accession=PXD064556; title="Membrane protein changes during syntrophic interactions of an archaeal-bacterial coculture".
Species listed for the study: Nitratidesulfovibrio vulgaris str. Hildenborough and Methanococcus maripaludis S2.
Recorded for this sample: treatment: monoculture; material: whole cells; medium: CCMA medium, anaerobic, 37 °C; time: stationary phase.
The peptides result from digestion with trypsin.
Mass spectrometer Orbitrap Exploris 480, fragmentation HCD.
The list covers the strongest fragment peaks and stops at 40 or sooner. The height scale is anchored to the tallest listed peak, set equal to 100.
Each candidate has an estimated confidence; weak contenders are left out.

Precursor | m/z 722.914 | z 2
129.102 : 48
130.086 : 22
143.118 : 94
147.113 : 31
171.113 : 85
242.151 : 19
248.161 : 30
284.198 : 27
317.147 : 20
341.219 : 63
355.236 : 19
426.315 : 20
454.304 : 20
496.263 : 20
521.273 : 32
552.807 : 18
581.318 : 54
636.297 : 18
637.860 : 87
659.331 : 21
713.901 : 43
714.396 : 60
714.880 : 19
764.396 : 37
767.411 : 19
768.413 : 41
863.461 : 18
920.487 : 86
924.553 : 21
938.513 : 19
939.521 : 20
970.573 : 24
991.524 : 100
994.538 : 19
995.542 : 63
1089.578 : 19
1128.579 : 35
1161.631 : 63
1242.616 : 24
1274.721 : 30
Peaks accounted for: 147.113 [y1]; 248.161 [y2]; 521.273 [y4]; 636.297 [y5]; 764.396 [y6]; 863.461 [y7]; 920.487 [y8]; 991.524 [y9]; 496.263 [y9++]; 552.807 [y10++]; 1161.631 [y11]; 581.318 [y11++]; 1274.721 [y12]; 637.860 [y12++]; 171.113 [b2]; 284.198 [b3]; 341.219 [b4]; 454.304 [b5]; 924.553 [b10]; 129.102 [y1-H2O]; 130.086 [y1-NH3]; 143.118 [a2]; 713.901 [parent-H2O++]; 714.396 [parent-NH3++]; 242.151 [int(GLA)]; 355.236 [int(LGLA)]
Peptide call: AVLGLAGVKDAW[Oxidation]TK
Match confidence: 75%